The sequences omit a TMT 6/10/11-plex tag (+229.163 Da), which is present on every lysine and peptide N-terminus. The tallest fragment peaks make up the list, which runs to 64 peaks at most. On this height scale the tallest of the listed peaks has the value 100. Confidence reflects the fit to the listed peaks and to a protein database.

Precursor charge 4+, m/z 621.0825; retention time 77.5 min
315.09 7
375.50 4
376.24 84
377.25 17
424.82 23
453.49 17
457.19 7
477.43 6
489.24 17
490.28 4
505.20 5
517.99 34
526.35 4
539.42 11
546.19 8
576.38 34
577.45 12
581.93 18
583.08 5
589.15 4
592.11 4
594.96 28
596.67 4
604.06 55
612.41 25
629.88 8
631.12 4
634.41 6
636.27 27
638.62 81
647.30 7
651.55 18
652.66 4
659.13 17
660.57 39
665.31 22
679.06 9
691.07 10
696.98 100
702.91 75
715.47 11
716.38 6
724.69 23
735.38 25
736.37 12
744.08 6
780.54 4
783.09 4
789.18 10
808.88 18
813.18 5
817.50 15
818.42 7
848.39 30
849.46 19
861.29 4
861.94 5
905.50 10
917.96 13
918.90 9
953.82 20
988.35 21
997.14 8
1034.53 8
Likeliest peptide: NLYDIGEQLDSEDLASLK
Reliability: 0.99
Mods: only the fixed ones
Chemical formula: C103[13C]8H179N23[15N]2O38
Theoretical neutral mass: 2480.3052 Da
Precursor mass error: -1.7 ppm
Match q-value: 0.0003
Protein's organism: Homo sapiens
Neutral mass: 2480.301 Da
Peak annotations: 376.24 y1, 489.24 y2, 576.38 y3, 647.30 y4, 604.06 y9 2+, 660.57 y10 2+, 724.69 y11 2+, 789.18 y12 2+, 817.50 y13 2+, 457.19 b2, 735.38 b4, 848.39 b5, 424.82 b5 2+, 905.50 b6, 1034.53 b7, 581.93 b8 2+, 638.62 b9 2+, 861.29 b13 2+, 917.96 b14 2+, 997.14 b16 2+, 594.96 y9-H2O 2+, 715.47 y11-H2O 2+, 377.25 y1 iso1, 490.28 y2 iso1, 577.45 y3 iso1, 736.37 b4 iso1, 849.46 b5 iso1

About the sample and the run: Source species: Homo sapiens. The study introduces iDAPT, a combined transposase/peroxidase method that tags DNA and proteins at accessible chromatin, and uses iDAPT-MS to identify proteins bound to open chromatin. It was applied to human leukemia cell lines, including granulocytic differentiation of acute promyelocytic leukemia cells. Conditions are multiplexed by TMT labelling within each run. Experimental condition: material: nuclear lysate; extract: streptavidin enrichment of biotin-tagged chromatin proteins. Proteins were cut into peptides with trypsin. The peptide ions were fragmented by CID; the mass spectrometer was LTQ Orbitrap. Fragments were measured at unit resolution, so match them within 0.5 m/z.